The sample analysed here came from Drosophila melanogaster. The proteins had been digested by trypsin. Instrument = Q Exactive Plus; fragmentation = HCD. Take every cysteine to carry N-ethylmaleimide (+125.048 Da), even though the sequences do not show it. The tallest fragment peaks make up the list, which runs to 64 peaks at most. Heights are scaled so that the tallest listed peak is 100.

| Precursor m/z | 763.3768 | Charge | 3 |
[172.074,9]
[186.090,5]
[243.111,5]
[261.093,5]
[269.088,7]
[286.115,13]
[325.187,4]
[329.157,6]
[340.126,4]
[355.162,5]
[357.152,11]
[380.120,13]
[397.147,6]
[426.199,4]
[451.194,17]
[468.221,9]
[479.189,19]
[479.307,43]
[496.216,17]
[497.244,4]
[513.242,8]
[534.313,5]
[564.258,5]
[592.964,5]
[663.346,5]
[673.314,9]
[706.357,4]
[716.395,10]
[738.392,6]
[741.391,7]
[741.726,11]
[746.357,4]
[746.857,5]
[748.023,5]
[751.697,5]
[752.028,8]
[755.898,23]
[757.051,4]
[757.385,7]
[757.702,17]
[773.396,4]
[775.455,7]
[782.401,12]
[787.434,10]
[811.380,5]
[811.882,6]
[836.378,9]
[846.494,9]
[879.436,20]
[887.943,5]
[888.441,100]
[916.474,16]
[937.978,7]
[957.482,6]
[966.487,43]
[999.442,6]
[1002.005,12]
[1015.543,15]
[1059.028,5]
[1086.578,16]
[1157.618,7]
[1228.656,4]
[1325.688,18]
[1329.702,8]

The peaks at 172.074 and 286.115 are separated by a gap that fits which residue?
With a residue mass of 114.043, asparagine (N) matches the gap of 114.041.

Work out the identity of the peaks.
172.074 b2
186.090 int. NA
243.111 int. NAG
269.088 b3-NH3
286.115 b3
325.187 int. AGVP
329.157 a4
340.126 b4-NH3
357.152 b4
397.147 b5-NH3
451.194 int. PDHT
496.216 b6-NH3
513.242 b6
534.313 y4
663.346 y11++
706.357 y19+++
757.702 prec-NH3+++
773.396 y13-H2O++
775.455 y6
782.401 y13++
846.494 y7
879.436 y15-H2O++
888.441 y15++
937.978 y16++
957.482 y17-H2O++
966.487 y17++
1002.005 y18++
1059.028 y19++
1325.688 y11

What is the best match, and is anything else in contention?
GNNAGVPDHTPMNHALQHLEK[+8.0142]
ID confidence: near certain